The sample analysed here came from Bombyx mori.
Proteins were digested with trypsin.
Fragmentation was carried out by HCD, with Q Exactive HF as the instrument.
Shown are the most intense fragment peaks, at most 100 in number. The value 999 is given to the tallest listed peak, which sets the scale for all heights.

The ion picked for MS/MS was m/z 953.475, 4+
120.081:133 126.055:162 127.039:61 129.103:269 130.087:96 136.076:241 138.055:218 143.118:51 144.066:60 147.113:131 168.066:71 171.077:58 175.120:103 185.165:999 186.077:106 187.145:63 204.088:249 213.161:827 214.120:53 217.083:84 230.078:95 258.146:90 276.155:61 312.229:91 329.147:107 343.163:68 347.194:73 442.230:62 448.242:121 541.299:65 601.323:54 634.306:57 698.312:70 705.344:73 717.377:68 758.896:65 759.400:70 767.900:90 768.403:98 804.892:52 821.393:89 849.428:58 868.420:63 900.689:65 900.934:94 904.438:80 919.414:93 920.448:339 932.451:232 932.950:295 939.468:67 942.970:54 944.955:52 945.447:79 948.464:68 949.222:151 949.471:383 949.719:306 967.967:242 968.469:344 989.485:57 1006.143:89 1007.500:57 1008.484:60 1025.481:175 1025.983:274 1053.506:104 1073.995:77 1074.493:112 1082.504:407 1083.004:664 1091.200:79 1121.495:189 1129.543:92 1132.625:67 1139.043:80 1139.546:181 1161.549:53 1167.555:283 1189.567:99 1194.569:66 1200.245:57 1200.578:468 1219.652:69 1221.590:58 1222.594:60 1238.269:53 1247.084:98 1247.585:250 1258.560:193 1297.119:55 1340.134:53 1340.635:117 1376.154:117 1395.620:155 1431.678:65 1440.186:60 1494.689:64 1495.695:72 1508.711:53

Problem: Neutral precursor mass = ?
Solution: 3809.871 Da, from (m/z − 1.00728) × 4.

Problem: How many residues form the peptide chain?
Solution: Residues: 37.

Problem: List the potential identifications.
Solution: VLVNDIAAHQASVDTLNDAGAQIVHHGTEEAGETAEK [99%]

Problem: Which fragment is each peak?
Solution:
| m/z | ion |
|---|---|
| 129.103 | y1-H2O |
| 130.087 | y1-NH3 |
| 147.113 | y1 |
| 185.165 | a2 |
| 213.161 | b2 |
| 258.146 | y2-H2O |
| 276.155 | y2 |
| 312.229 | b3 |
| 329.147 | int. VND |
| 343.163 | int. NDI |
| 347.194 | y3 |
| 442.230 | int. LVND |
| 448.242 | y4 |
| 541.299 | b5 |
| 601.323 | b12-H2O++ |
| 634.306 | y6 |
| 698.312 | y13++ |
| 705.344 | y7 |
| 717.377 | b14++ |
| 758.896 | b15-H2O++ |
| 759.400 | b15-H2O++ isotope |
| 767.900 | b15++ |
| 768.403 | b15++ isotope |
| 868.420 | y16++ |
| 932.451 | y18++ |
| 932.950 | y18++ isotope |
| 949.222 | parent-NH3++++ |
| 949.471 | parent-NH3++++ isotope |
| 949.719 | parent-NH3++++ 2nd isotope |
| 967.967 | y19++ |
| 968.469 | y19++ isotope |
| 1025.481 | y20++ |
| 1025.983 | y20++ isotope |
| 1073.995 | y21-NH3++ |
| 1074.493 | y21-NH3++ isotope |
| 1082.504 | y21++ |
| 1083.004 | y21++ isotope |
| 1121.495 | y11 |
| 1132.625 | b11 |
| 1139.043 | y22++ |
| 1139.546 | y22++ isotope |
| 1189.567 | y23++ |
| 1200.245 | y35+++ |
| 1219.652 | b12 |
| 1247.084 | y24++ |
| 1247.585 | y24++ isotope |
| 1258.560 | y12 |
| 1340.134 | y26++ |
| 1340.635 | y26++ isotope |
| 1395.620 | y13 |
| 1494.689 | y14 |
| 1495.695 | y14 isotope |

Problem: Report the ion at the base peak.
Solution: The ion observed at m/z 185.165 is a2. It represents the first 2 residues (VL), charge 1+, minus CO.

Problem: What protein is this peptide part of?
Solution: Microtubule-actin cross-linking factor 1 (A0A8R2R6I4), residues 8106 to 8142; number of other genes with the same peptide: 28.

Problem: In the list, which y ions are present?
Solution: y1, y2, y3, y4, y6, y7, y11, y12, y13, y14, y16, y18, y19, y20, y21, y22, y23, y24, y26 and y35.

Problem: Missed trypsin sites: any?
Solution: None present.